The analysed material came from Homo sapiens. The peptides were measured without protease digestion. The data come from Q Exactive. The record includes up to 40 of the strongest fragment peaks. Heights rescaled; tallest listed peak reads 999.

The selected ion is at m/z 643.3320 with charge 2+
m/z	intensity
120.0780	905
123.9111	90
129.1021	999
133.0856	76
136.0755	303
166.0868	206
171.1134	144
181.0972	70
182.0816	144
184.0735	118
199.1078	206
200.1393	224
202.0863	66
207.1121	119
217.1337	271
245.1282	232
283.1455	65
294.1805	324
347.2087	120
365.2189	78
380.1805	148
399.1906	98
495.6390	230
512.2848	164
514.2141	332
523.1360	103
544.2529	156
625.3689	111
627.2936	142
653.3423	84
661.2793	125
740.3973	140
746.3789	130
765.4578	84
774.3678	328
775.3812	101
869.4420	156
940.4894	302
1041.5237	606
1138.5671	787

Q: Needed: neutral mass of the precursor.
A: 1284.649 Da = 2 × (m/z − 1.00728).

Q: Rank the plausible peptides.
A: FPTAEDIFAKF, probability 99%

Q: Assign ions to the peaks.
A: 120.0780 -> immonium F; 166.0868 -> y1+; 171.1134 -> PT-CO internal; 181.0972 -> PT-H2O internal; 199.1078 -> PT internal; 200.1393 -> AK internal; 217.1337 -> a2+; 245.1282 -> b2+; 294.1805 -> y2+; 347.2087 -> y3-H2O+; 365.2189 -> y3+; 512.2848 -> y4+; 514.2141 -> PTAED internal; 625.3689 -> y5+; 627.2936 -> PTAEDI internal; 661.2793 -> b6+; 740.3973 -> y6+; 774.3678 -> b7+; 869.4420 -> y7+; 940.4894 -> y8+; 1041.5237 -> y9+; 1138.5671 -> y10+